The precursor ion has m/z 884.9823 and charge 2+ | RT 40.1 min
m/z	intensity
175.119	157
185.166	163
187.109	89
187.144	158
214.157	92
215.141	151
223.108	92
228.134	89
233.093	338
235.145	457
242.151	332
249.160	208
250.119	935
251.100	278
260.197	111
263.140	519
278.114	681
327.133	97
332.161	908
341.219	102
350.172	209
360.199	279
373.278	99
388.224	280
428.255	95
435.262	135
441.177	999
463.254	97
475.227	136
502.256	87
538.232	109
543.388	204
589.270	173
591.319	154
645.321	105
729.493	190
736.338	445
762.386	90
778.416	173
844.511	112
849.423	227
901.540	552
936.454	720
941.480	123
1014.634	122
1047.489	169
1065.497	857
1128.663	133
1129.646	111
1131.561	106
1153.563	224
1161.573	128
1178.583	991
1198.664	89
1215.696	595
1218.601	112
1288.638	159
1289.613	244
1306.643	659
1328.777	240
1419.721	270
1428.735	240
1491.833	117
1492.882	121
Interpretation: NYYISNIGDSVGLLIK (high)
Mods: none
Mass error: +5.3 ppm
Explained intensity: 30%
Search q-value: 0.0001
Precursor neutral mass: 1767.950 Da
Identified fragments: b3+ = 441.177, a2+ = 250.119, b2+ = 278.114, y12+ = 1215.696, y9+ = 901.540, y13+ = 1328.777, y5+ = 543.388, y7+ = 729.493, y11+ = 1128.663, y10+ = 1014.634, y14+ = 1491.833, y8+ = 844.511, y2+ = 260.197, y3+ = 373.278, y12-NH3+ = 1198.664

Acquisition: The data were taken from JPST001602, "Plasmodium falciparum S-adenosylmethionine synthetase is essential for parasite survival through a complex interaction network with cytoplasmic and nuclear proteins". Enzymatic digestion was performed using trypsin. How were the ions fragmented? By HCD.